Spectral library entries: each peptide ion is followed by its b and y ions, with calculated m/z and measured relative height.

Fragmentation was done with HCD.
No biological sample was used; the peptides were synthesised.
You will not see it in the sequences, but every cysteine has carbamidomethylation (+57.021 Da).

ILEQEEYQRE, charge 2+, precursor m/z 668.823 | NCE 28
148.060,5% <y1>
227.175,100% <b2>
304.162,30% <y2>
356.218,22% <b3>
362.667,1% <y5++>
427.188,1% <y6++>
432.220,28% <y3>
484.277,7% <b4>
491.217,9% <y7++>
555.739,10% <y8++>
595.283,47% <y4>
595.296,47% <b9++>
612.281,12% <y9++>
613.319,5% <b5>
724.326,36% <y5>
742.362,3% <b6>
853.369,44% <y6>
905.425,1% <b7>
981.427,43% <y7>
1033.484,1% <b8>
1110.470,78% <y8>
1189.585,1% <b9>
1223.554,16% <y9>

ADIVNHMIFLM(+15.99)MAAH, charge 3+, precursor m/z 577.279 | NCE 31
156.077,100% <y1>
187.071,31% <b2>
227.114,31% <y2>
288.617,8% <y5++>
298.151,24% <y3>
300.155,23% <b3>
325.666,5% <b6++>
345.159,9% <y6++>
418.693,4% <y7++>
429.191,24% <y4>
521.263,4% <b9++>
576.227,55% <y5>
577.805,12% <b10++>
609.285,21% <y10++>
650.326,22% <b6>
651.323,4% <b11++>
666.307,22% <y11++>
689.311,28% <y6>
715.841,27% <y12++>
716.843,8% <b12++>
772.383,36% <y13++>
781.366,39% <b7>
829.896,9% <y14++>
836.379,29% <y7>
894.450,34% <b8>
949.463,10% <y8>
1041.519,24% <b9>
1080.504,10% <y9>
1154.603,4% <b10>

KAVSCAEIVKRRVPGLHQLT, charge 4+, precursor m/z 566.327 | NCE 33
120.066,48% <y1>
200.139,9% <b2>
233.150,18% <y2>
299.208,5% <b3>
361.208,3% <y3>
386.240,2% <b4>
498.267,4% <y4>
532.312,5% <b14+++>
543.802,7% <b10++>
546.270,3% <b5>
589.014,7% <b16+++>
611.351,12% <y5>
634.700,100% <b17+++>
655.367,6% <y17+++>
677.386,51% <b18+++>
688.390,6% <y18+++>
712.069,9% <y19+++>
715.081,5% <b19+++>
746.350,2% <b7>
883.017,2% <b16++>
939.031,3% <y16++>
951.546,14% <b17++>
982.547,8% <y17++>

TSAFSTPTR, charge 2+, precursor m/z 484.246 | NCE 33
175.119,35% <y1>
189.087,25% <b2>
260.124,10% <b3>
354.687,2% <y6++>
373.219,24% <y3>
474.267,22% <y4>
561.299,100% <y5>
708.367,80% <y6>
779.405,70% <y7>
866.437,14% <y8>

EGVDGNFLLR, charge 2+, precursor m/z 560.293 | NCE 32
175.119,25% <y1>
187.071,26% <b2>
286.140,4% <b3>
288.203,31% <y2>
331.703,1% <y5++>
401.167,1% <b4>
401.287,25% <y3>
417.727,1% <y7++>
467.261,1% <y8++>
548.355,31% <y4>
662.398,16% <y5>
719.420,64% <y6>
834.447,100% <y7>
933.515,8% <y8>
990.537,7% <y9>

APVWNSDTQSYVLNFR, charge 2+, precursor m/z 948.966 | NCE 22
169.097,19% <b2>
175.119,22% <y1>
268.166,45% <b3>
322.187,27% <y2>
436.230,49% <y3>
454.245,33% <b4>
549.314,73% <y4>
568.288,44% <b5>
648.383,40% <y5>
655.320,18% <b6>
770.347,32% <b7>
811.446,28% <y6>
815.386,100% <y13++>
864.921,22% <y14++>
871.394,11% <b8>
898.478,48% <y7>
913.447,60% <y15++>
999.453,18% <b9>
1026.537,26% <y8>
1086.485,16% <b10>
1127.584,41% <y9>
1242.611,39% <y10>
1249.548,12% <b11>
1329.643,58% <y11>
1348.617,31% <b12>
1443.686,78% <y12>
1461.701,20% <b13>
1575.744,9% <b14>
1629.766,47% <y13>
1722.812,10% <b15>
1728.834,19% <y14>

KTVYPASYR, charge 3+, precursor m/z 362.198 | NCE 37
175.119,72% <y1>
230.150,10% <b2>
297.156,4% <y5++>
329.218,24% <b3>
338.182,20% <y2>
425.214,100% <y3>
492.282,44% <b4>
496.251,88% <y4>
593.304,36% <y5>

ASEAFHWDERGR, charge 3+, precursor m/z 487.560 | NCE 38
159.076,18% <b2>
175.119,12% <y1>
194.624,7% <y3++>
232.140,21% <y2>
259.146,100% <y4++>
288.119,20% <b3>
316.659,5% <y5++>
359.156,5% <b4>
388.242,10% <y3>
409.699,26% <y6++>
478.228,63% <y7++>
506.225,1% <b5>
517.284,24% <y4>
551.763,45% <y8++>
587.281,73% <y9++>
632.311,8% <y5>
643.283,19% <b6>
651.802,29% <y10++>
695.318,30% <y11++>
818.390,10% <y6>
829.363,2% <b7>
944.390,2% <b8>
955.449,2% <y7>

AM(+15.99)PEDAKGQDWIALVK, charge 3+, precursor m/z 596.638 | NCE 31
147.113,14% <y1>
219.080,27% <b2>
246.181,14% <y2>
359.265,7% <y3>
430.302,12% <y4>
543.386,5% <y5>
579.338,3% <y10++>
614.856,7% <y11++>
672.370,13% <y12++>
729.466,12% <y6>
736.891,9% <y13++>
785.417,100% <y14++>
844.493,6% <y7>
972.551,2% <y8>
1029.573,26% <y9>
1157.668,5% <y10>
1228.705,4% <y11>
1343.732,3% <y12>

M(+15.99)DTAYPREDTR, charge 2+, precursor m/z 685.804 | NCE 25
175.119,2% <y1>
276.167,100% <y2>
391.194,1% <y3>
435.154,1% <b4>
554.773,28% <y9++>
598.218,1% <b5>
773.390,1% <y6>
851.372,1% <b7>
980.414,1% <b8>
1095.441,65% <b9>
1196.489,1% <b10>